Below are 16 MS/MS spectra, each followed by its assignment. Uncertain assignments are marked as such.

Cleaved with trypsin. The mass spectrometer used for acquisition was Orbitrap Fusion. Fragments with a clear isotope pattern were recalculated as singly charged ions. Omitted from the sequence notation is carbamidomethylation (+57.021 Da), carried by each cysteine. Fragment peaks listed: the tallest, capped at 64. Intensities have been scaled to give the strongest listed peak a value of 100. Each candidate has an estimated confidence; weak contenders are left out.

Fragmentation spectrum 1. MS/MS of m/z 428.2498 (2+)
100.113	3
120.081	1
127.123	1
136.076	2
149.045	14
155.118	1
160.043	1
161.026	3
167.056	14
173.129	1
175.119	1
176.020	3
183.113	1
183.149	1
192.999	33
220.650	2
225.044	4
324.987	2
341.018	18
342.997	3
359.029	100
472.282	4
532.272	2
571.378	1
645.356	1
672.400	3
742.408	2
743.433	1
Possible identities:
1. LPLDLER (0.85)
Explained intensity: 3%
Labelled peaks: 175.119 y1+, 183.149 a2+, 532.272 y4+, 645.356 y5+, 742.408 y6+

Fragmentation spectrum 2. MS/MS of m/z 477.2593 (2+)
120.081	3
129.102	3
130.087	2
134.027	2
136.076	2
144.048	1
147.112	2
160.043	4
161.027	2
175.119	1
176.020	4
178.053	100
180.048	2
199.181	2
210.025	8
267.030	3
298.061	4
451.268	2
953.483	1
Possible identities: no peptide assigned

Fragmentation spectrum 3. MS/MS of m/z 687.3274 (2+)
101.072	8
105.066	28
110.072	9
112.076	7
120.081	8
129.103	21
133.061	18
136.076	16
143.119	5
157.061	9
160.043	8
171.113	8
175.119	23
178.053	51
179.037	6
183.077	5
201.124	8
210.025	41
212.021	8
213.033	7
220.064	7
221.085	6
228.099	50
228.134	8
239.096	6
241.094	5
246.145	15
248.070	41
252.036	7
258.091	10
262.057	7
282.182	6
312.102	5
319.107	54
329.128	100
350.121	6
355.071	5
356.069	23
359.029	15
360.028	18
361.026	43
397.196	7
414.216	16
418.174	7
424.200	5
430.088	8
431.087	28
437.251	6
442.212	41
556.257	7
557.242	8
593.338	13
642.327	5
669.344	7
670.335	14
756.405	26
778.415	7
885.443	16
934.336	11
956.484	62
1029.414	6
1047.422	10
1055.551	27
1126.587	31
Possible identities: unidentified

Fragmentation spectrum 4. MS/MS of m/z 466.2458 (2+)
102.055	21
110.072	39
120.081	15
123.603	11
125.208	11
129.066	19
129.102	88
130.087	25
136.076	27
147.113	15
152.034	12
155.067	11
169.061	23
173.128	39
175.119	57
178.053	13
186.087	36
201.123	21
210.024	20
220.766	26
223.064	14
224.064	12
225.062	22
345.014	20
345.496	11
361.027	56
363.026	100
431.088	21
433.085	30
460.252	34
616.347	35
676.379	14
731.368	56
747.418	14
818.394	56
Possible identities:
1. LSDVNVER (0.75)
Labelled peaks: 102.055 E immonium, 173.128 a2+, 175.119 y1+, 201.123 b2+, 616.347 y5+, 731.368 y6+, 818.394 y7+

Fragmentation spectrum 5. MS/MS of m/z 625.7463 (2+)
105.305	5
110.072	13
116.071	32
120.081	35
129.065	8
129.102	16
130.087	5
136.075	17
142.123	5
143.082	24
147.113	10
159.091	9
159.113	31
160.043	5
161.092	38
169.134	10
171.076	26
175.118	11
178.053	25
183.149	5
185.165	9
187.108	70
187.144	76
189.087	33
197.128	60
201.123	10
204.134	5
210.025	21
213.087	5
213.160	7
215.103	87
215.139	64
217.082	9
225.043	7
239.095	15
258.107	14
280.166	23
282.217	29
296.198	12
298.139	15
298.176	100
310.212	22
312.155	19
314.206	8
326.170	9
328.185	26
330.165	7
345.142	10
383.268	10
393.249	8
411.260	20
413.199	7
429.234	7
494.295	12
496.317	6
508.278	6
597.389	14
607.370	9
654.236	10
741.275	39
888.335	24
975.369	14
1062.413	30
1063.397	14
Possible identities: unidentified

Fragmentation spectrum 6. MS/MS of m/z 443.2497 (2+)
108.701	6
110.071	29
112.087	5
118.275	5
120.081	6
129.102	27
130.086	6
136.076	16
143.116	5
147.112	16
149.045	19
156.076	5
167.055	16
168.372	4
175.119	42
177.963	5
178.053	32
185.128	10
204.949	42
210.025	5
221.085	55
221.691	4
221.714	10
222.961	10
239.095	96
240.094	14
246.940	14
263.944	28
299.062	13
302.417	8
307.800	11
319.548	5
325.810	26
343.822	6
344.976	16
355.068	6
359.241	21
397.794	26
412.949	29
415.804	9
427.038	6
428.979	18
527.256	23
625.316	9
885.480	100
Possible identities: unassigned

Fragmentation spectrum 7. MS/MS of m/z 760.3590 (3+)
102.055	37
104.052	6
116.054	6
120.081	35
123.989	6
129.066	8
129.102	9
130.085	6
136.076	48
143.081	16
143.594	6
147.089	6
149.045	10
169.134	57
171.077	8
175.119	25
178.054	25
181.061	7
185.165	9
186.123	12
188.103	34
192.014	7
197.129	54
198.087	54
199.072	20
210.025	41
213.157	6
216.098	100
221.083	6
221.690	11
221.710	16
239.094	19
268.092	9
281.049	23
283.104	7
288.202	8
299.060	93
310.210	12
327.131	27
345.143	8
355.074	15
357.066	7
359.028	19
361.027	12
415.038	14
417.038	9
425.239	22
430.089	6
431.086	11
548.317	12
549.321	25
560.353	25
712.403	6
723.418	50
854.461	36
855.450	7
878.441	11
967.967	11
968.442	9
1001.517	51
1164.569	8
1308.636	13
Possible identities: unknown

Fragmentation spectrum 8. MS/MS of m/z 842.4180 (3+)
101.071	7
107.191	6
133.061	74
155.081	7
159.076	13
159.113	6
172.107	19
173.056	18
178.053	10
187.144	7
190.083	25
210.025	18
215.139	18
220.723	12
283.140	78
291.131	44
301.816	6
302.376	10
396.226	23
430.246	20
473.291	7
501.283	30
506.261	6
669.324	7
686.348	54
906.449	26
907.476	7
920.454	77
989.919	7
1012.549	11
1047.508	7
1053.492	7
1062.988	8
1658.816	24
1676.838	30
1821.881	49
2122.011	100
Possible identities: not identified

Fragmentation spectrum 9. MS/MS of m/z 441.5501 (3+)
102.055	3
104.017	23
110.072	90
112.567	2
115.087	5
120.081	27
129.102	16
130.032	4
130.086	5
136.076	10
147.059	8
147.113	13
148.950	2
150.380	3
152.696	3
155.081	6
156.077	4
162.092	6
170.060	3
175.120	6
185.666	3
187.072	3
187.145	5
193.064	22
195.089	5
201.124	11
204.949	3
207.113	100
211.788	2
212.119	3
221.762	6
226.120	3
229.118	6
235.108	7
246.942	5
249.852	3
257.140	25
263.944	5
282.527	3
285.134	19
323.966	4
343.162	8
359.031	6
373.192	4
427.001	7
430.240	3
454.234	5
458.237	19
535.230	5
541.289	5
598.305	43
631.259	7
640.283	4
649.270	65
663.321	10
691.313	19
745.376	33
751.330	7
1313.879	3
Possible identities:
1. TRAEPQADGSYK (0.90)
Explained intensity: 14%
Labelled peaks: 102.055 E immonium, 129.102 y1-H2O+, 130.086 y1-NH3+, 136.076 Y immonium, 147.113 y1+, 285.134 y5++, 430.240 a4+, 454.234 y4+, 458.237 b4+, 640.283 y6+, 751.330 y7-NH3+

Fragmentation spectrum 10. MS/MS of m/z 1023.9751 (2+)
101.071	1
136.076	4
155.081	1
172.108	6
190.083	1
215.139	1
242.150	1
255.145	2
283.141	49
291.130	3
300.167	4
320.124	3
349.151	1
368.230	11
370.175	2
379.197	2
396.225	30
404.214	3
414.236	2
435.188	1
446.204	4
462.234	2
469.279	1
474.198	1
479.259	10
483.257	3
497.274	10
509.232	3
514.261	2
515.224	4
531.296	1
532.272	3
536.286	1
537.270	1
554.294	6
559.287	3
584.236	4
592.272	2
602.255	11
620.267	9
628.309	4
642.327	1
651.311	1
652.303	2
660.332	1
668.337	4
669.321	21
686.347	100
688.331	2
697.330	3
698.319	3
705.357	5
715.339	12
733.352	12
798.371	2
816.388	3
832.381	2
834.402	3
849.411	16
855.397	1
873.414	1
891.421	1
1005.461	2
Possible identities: not identified

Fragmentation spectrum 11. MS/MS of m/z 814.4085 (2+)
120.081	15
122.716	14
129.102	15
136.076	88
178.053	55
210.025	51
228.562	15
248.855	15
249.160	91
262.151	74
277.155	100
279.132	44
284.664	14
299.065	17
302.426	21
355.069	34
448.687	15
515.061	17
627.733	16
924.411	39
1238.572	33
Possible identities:
1. LYLNSLNQSAFDSR (0.75)
Labelled peaks: 120.081 F immonium, 136.076 Y immonium, 249.160 a2+, 262.151 y2+, 277.155 b2+, 924.411 y8+, 1238.572 y11+

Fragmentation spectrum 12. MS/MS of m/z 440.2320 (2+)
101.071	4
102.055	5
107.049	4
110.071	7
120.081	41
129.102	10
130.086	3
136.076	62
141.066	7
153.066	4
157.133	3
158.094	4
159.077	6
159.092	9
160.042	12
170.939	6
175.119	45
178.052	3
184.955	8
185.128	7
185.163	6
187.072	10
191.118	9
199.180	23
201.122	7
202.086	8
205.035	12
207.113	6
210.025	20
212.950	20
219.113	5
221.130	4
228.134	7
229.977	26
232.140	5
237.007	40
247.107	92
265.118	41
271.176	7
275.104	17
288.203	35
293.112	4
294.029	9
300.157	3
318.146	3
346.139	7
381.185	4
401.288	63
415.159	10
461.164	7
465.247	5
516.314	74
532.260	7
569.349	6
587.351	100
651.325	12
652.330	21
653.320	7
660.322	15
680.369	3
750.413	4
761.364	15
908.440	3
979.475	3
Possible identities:
1. EYADLLR (0.98)
Explained intensity: 48%
Labelled peaks: 102.055 a1+, 136.076 Y immonium, 158.094 y1-NH3+, 159.077 AD-CO internal, 175.119 y1+, 187.072 AD internal, 265.118 a2+, 271.176 y2-NH3+, 275.104 b2-H2O+, 288.203 y2+, 293.112 b2+, 300.157 ADL internal, 346.139 b3-H2O+, 401.288 y3+, 461.164 b4-H2O+, 516.314 y4+, 587.351 y5+, 750.413 y6+

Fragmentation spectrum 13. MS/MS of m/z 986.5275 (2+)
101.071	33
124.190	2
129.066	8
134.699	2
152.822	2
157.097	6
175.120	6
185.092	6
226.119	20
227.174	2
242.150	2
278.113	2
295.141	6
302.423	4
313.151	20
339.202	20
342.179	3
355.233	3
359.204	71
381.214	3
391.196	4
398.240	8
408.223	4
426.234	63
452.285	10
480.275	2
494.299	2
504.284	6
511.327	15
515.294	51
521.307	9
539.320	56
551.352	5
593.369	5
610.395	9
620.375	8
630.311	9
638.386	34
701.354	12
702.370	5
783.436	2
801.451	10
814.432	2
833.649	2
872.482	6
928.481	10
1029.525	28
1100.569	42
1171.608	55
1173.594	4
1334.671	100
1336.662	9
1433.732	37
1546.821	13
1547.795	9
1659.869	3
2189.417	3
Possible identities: none found

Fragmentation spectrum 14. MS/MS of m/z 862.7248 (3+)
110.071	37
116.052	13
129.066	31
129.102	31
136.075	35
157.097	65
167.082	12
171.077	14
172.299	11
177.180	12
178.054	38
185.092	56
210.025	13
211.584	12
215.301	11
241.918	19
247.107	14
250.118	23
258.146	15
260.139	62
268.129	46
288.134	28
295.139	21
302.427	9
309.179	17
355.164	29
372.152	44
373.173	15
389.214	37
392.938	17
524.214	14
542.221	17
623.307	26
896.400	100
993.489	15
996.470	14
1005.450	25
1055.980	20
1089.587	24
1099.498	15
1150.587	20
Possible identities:
1. QYPSTSTTVEGHTDSVGTDAYNQK (0.60)
Labelled peaks: 110.071 H immonium, 129.102 y1-H2O+, 136.075 Y immonium, 258.146 y2-NH3+, 268.129 y4-NH3++, 372.152 b3-NH3+, 373.173 PSTS internal, 389.214 y3+, 623.307 y5+, 896.400 y8+, 996.470 y19-H2O++, 1005.450 y19++, 1055.980 y20++, 1099.498 b21++

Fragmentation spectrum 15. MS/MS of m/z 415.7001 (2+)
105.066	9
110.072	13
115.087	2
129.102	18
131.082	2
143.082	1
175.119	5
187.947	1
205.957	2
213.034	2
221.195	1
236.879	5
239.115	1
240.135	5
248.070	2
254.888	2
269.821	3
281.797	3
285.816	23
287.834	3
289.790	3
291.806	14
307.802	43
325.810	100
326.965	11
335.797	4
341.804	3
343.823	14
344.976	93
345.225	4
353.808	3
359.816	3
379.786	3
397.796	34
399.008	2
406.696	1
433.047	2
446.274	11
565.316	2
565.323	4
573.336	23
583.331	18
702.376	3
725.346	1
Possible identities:
1. SCHTGLR (0.70)
Labelled peaks: 110.072 H immonium, 175.119 y1+, 248.070 b2+, 345.225 y3+, 406.696 prec-H2O++, 446.274 y4+, 565.323 y5-H2O+, 583.331 y5+, 725.346 y6-H2O+

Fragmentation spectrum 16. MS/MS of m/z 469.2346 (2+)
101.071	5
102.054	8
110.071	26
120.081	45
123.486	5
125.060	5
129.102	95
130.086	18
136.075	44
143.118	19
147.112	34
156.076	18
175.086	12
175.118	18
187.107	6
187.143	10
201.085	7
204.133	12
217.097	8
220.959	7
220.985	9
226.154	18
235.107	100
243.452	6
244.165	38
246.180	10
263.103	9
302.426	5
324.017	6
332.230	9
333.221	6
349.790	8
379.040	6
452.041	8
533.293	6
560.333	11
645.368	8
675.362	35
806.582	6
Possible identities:
1. DFDDLKGK (0.85)
Explained intensity: 53%
Labelled peaks: 120.081 F immonium, 129.102 y1-H2O+, 130.086 y1-NH3+, 147.112 y1+, 187.107 y2-NH3+, 204.133 y2+, 235.107 a2+, 263.103 b2+, 332.230 y3+, 560.333 y5+, 675.362 y6+